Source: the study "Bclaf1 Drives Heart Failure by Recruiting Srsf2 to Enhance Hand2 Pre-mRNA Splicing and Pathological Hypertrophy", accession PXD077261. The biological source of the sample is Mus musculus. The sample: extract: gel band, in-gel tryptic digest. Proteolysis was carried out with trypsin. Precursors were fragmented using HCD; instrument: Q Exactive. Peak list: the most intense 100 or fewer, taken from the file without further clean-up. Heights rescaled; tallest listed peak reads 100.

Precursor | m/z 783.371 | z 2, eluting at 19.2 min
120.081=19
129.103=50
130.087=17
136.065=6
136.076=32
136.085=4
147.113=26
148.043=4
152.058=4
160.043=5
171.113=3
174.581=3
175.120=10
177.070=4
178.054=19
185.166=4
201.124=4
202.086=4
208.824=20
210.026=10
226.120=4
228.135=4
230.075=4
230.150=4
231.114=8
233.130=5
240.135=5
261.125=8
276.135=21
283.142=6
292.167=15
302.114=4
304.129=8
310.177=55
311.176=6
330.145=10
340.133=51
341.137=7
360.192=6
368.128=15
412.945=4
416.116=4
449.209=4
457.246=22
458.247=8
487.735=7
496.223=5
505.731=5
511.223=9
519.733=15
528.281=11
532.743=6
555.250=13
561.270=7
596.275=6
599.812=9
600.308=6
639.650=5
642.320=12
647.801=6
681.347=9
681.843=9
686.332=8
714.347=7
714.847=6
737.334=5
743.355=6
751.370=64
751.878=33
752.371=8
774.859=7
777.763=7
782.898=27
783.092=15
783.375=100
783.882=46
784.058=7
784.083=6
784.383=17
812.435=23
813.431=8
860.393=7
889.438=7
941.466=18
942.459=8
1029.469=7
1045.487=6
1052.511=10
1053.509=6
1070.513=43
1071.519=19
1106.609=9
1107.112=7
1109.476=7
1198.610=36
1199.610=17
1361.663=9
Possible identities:
- [Carbamidomethyl]-M[Oxidation]YKEEGLNAFYK 0.90
Mods: carbamidomethylation on the N-terminus and oxidation on M1
Monoisotopic mass: 1564.7232 Da
Backbone bonds with an ion: 10 of 11
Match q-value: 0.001
From protein: Solute carrier family 25 member 3 (Slc25a3, Q8VEM8)
Residues: 202-213
Observed mass: 1564.727 Da
Order taken from the database: G6-L7
Fragment assignments: y1 at 147.11, y2 at 310.18, y3 at 457.25, y4 at 528.28, y5 at 642.32, y7 at 812.44, y8 at 941.47, y9 at 1070.51, y10 at 1198.61, y10 2+ at 599.81, y11 at 1361.66, y11 2+ at 681.35, b2 at 368.13, b3 at 496.22, b8 2+ at 519.73, b9 at 1109.48, b9 2+ at 555.25, y1-H2O at 129.10, y1-NH3 at 130.09, y2-H2O at 292.17, y9-H2O at 1052.51, b2-CH4SO at 304.13, b4-CH4SO at 561.27, b8-NH3 2+ at 511.22, a1 at 177.07, a2 at 340.13, prec-CH4SO 2+ at 751.37, prec-NH3 2+ at 774.86, prec 2+ at 783.38, int GL at 171.11, int LN at 228.14, immonium F at 120.08, immonium Y at 136.08, a2 isotope at 341.14, y3 isotope at 458.25, y11 2+ isotope at 681.84, prec-CH4SO 2+ isotope at 751.88, prec 2+ isotope at 783.88, prec 2+ 2nd isotope at 784.38, y9-H2O isotope at 1053.51, y9 isotope at 1071.52, y10 isotope at 1199.61